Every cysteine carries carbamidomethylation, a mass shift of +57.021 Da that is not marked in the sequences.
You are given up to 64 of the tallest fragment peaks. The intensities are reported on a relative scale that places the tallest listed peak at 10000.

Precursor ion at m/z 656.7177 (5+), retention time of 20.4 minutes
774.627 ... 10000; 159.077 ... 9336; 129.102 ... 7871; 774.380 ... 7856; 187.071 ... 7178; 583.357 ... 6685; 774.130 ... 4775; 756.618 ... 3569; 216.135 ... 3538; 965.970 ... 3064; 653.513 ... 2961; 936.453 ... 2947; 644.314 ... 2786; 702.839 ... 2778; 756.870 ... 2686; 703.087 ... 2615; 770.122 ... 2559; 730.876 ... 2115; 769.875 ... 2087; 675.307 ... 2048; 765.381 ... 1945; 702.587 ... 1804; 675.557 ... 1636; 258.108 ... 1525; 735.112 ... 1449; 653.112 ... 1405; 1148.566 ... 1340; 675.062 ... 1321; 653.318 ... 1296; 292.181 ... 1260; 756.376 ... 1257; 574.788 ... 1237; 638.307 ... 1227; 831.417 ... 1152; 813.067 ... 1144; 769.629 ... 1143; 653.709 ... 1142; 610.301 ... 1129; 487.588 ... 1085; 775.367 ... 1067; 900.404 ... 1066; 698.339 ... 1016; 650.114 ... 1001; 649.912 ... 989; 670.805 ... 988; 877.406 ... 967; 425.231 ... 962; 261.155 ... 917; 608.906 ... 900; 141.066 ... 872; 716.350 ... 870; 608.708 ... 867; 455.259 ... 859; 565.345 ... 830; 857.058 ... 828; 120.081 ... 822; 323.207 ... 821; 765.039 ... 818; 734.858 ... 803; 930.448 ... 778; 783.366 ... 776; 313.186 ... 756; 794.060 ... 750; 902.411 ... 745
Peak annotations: y2 +NK = 261.155 | y5 +PPK = 583.357 | y5^2 = 292.181 | y7^2 +HE = 425.231 | y10 +PSD = 1148.566 | y10^2 = 574.788 | y13^2 +PSK = 730.876 | y13^3 = 487.588 | y16^2 +GGS = 831.417 | y19^2 +PGD = 965.970 | y19^3 = 644.314 | y22^3 +FSK = 765.039 | y23^3 +S = 794.060 | y24^3 +G = 813.067 | y28^3 = 936.453 | b2 +DA = 187.071 | b3 +A = 258.108 | b10 = 900.404 | y1-18 = 129.102 | y14-18^2 = 765.381 | a2 = 159.077 | parent-18^5 = 653.112 | parent-17^5 = 653.318 | int. SK = 216.135 | int. SKP = 313.186 | int. PPK = 323.207 | Imm-F = 120.081 | parent-17^5+i = 653.513 | parent-17^5+2i = 653.709
Top candidate: DAASKPSGEGSFSKPGDGGSPSKPSDHEPPKNK (confidence 0.90)
Modified residues: none; Bond coverage: 13 of 32; Source protein: Insulin receptor substrate 4 (IRS4, O14654); Residues the ladder does not order: D1-A2, S4-K5, P6-E9, F12-K14, P15-D17, G18-S20, P21-K23, P24-D26, H27-E28, P29-K31, N32-K33

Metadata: The sample is from Homo sapiens. Enzyme used for proteolysis: trypsin. These are HCD spectra.